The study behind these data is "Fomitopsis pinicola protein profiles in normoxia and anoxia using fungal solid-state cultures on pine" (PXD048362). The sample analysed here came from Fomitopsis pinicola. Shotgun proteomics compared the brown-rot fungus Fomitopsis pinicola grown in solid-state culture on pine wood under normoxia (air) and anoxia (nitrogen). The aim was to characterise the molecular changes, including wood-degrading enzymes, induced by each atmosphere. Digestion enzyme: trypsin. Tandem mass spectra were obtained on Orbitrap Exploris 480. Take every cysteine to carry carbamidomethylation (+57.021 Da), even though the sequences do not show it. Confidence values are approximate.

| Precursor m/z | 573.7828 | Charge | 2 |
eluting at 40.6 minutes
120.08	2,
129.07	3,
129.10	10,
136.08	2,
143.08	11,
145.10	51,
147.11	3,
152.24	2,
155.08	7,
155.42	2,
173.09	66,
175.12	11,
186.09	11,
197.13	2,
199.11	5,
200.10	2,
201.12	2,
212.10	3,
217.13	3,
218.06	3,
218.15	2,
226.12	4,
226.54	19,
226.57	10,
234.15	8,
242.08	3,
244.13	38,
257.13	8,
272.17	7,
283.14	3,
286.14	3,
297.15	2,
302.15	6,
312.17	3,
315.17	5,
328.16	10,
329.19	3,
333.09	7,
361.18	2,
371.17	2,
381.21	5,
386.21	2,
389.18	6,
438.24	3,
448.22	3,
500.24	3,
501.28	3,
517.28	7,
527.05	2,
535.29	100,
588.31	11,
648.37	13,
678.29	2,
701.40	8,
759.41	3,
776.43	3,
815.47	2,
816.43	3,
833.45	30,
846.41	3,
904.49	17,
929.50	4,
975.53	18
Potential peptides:
1) GCDLLSATPGR - 0.90
Mods: only the fixed ones | Chemical formula: C46H79N15O17S | Theoretical neutral mass: 1145.5499 Da | Precursor mass error: +1.0 ppm | Intensity explained: 9% | Backbone bonds with an ion: 7 of 10 | Observed mass: 1145.551 Da | Residues the ladder does not order: G1-C2, A7-T8, P9-G10
Peak identities: 175.12 y1 | 329.19 y3 | 501.28 y5 | 588.31 y6 | 701.40 y7 | 929.50 y9 | 218.06 b2 | 333.09 b3 | 312.17 y3-NH3
Probable co-eluting peptide: TAAAGQIPGFSK/2 at m/z 574.31, with 147.11 y1 | 173.09 b2 | 234.15 y2 | 244.13 b3 | 315.17 b4 | 381.21 y3 | 438.24 y4 | 500.24 b6 | 535.29 y5 | 648.37 y6 | 776.43 y7 | 833.45 y8 | 904.49 y9 | 975.53 y10